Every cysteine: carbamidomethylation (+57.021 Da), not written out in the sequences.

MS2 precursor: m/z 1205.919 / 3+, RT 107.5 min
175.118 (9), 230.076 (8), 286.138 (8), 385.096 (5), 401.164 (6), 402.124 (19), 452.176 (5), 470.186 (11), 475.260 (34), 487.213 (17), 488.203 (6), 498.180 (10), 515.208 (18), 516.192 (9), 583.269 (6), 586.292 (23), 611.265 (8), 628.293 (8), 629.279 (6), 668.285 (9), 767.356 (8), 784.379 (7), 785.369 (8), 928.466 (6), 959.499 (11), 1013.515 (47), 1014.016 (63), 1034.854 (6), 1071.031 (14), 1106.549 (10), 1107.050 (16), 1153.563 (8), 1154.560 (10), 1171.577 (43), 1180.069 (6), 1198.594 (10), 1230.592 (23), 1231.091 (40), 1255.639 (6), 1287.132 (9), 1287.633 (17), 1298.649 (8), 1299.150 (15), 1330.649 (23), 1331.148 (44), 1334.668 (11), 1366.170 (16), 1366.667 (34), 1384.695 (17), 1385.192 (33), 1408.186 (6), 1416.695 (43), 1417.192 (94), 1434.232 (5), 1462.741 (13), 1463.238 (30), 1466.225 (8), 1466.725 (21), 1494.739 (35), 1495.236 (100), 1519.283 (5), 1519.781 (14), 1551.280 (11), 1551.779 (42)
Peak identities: 175.12: y1+, 475.26: y4+, 959.50: y8+, 1171.58: y10+, 586.29: y10++, 928.47: y16++, 1013.52: y18++, 1071.03: y19++, 1106.55: y20++, 1180.07: y21++, 1230.59: y22++, 1287.13: y23++, 1330.65: y24++, 1366.17: y25++, 1416.70: y26++, 1466.23: y27++, 1494.74: y28++, 1551.28: y29++, 230.08: b2+, 402.12: b4+, 515.21: b5+, 628.29: b6+, 784.38: b8+, 1153.56: y10-H2O+, 1154.56: y10-NH3+, 1198.59: y22-CH4SO++, 1298.65: y24-CH4SO++, 1384.70: y26-CH4SO++, 1408.19: y26-NH3++, 1434.23: y27-CH4SO++, 1462.74: y28-CH4SO++, 1519.28: y29-CH4SO++, 385.10: b4-NH3+, 498.18: b5-NH3+, 611.27: b6-NH3+, 668.29: b7-NH3+, 767.36: b8-NH3+, 487.21: a5+, 286.14: int DGL, 401.16: int DDGL, 1014.02: y18++ isotope, 1107.05: y20++ isotope, 1231.09: y22++ isotope, 1287.63: y23++ isotope, 1299.15: y24-CH4SO++ isotope, 1331.15: y24++ isotope, 1366.67: y25++ isotope, 1385.19: y26-CH4SO++ isotope, 1417.19: y26++ isotope, 1463.24: y28-CH4SO++ isotope, 1466.73: y27++ isotope, 1495.24: y28++ isotope, 1519.78: y29-CH4SO++ isotope
Candidate peptides: {"NDDGLLGVTASITM[+15.9949]AN[+0.9840]GIQLQVTDPDRNVDTAQR": "very high"}
Elemental formula: C148H247N45O58S
Bonds covered: 19 of 33
Protein match: Uncharacterized protein (NVIE_016740, A0A060HS03)
Location: 328-361
Species: Nitrososphaera viennensis
Observed mass: 3614.735 Da
Order not shown by the fragments: N1-D2, D3-G4, G17-I18, Q19-D24, P25-D26, R27-D30, T31-Q33

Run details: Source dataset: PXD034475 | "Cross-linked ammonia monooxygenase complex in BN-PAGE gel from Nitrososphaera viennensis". The sample derives from Nitrososphaera viennensis EN76. Conditions of this sample: strain: EN76; material: membrane protein complex (ammonia monooxygenase band); treatment: DSSO cross-linking; medium: freshwater medium with ammonium chloride and pyruvate, continuous culture; extract: DDM membrane extract, BN-PAGE band 7. Cleaved with trypsin. Fragmentation: HCD; instrument: Q Exactive HF.